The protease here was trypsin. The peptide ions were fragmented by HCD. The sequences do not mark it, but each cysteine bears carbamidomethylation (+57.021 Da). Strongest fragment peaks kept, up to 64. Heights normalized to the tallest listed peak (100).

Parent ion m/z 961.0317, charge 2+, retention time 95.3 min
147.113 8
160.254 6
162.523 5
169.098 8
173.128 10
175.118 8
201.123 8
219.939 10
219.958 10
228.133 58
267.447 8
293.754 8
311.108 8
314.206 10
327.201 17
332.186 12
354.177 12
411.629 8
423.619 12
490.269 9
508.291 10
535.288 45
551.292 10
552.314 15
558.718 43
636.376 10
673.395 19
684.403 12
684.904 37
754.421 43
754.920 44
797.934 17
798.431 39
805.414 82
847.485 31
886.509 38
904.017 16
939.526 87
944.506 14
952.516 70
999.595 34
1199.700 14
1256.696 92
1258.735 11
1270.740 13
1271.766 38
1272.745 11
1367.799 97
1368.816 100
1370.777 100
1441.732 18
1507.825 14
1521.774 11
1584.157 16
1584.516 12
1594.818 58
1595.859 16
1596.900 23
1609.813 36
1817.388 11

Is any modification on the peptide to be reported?
Yes. On the peptide: carbamylation on the N-terminus.

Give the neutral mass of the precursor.
From (m/z − 1.00728) × 2 we get 1920.049 Da.

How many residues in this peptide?
It contains 18 residues.

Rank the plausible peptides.
[Carbamyl]-ALVSHNGSLINVGSLLQR, probability 99%

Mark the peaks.
| m/z | ion |
|---|---|
| 1370.78 | y13 |
| 952.52 | parent-NH3++ |
| 228.13 | b2 |
| 754.92 | y14++ iso1 |
| 754.42 | y14++ |
| 886.51 | y8 |
| 999.60 | y9 |
| 847.49 | y16++ |
| 673.40 | y6 |
| 327.20 | b3 |
| 797.93 | y15++ |
| 904.02 | y17++ |
| 1507.83 | y14 |
| 1199.70 | y11 |
| 314.21 | int. SLI |
| 551.29 | b5 |
| 175.12 | y1 |

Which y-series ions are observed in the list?
y1, y6, y8, y9, y11, y13, y14, y15, y16 and y17.

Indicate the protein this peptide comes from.
Cell cycle and apoptosis regulator protein 2 (CCAR2, Q8N163), residues 801 to 818.